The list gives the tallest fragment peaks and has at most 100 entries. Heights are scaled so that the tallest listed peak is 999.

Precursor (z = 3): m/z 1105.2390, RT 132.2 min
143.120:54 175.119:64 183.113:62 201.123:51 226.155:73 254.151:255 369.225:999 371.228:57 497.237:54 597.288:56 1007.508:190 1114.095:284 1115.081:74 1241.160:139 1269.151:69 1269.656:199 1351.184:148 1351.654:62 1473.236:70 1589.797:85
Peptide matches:
- VTAVNEYGPGVPTDVPKPVLASDPLSEPDPPR (0.90)
Theoretical neutral mass: 3312.6878 Da | Precursor error: +2.2 ppm | Share of listed intensity explained: 83% | Backbone bonds with an ion: 8 of 31 | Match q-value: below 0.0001 | From protein: Titin (TTN, Q8WZ42) | Taxon: Homo sapiens
Fragment assignments: 175.119 y1, 369.225 y3, 1007.508 y9, 1589.797 y15, 1114.095 y21^2, 1269.151 y25^2, 201.123 b2, 371.228 b4, 1473.236 b29^2, 183.113 b2-18, 254.151 b3-18, 597.288 b6-17, 226.155 internal PK, 1269.656 y25^2 isotope

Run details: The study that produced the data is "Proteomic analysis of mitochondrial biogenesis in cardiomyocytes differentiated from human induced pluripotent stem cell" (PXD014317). Species listed for the study: Homo sapiens and Mus musculus. Recorded for this sample: material: iPSC-derived cardiomyocytes; time: day 39 of differentiation; extract: mitochondria-enriched protein extract. Digestion enzyme: trypsin. The peptides were measured on Q Exactive.